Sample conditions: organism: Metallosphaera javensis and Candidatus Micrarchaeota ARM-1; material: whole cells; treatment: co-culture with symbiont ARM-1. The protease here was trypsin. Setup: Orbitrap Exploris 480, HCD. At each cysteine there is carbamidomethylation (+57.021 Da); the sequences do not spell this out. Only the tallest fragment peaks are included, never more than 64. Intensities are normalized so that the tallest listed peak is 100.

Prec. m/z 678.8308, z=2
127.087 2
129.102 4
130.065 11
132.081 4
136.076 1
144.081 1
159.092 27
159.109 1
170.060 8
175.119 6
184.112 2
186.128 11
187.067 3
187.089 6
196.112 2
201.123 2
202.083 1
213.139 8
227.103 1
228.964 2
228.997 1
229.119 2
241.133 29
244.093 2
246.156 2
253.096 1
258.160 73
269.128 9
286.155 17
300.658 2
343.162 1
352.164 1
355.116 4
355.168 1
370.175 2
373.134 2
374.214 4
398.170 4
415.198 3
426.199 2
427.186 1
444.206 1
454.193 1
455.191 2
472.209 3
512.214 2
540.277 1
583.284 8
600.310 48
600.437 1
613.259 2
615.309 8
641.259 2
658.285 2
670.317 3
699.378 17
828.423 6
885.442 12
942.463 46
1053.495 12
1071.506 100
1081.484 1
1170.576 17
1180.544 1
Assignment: WVEGGEVPEQAR 0.99
Chemical formula: C59H89N17O20
Monoisotopic mass: 1355.6470 Da
Intensity explained: 74%
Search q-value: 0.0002
Fragment ions: immonium W (159.092); y_1 (175.119); VE-CO internal (201.123); PE internal (227.103); VE internal (229.119); EGG internal (244.093); y_2 (246.156); a_2 (258.160); b_2 (286.155); VEGG internal (343.162); EGGE internal (373.134); y_3 (374.214); b_3 (415.198); PEQA internal (426.199); y_5-NH3 (583.284); y_5 (600.310); b_6 (658.285); precursor-NH3 2+ (670.317); y_6 (699.378); y_7 (828.423); y_8 (885.442); y_9 (942.463); y_10-H2O (1053.495); y_10 (1071.506); y_11 (1170.576)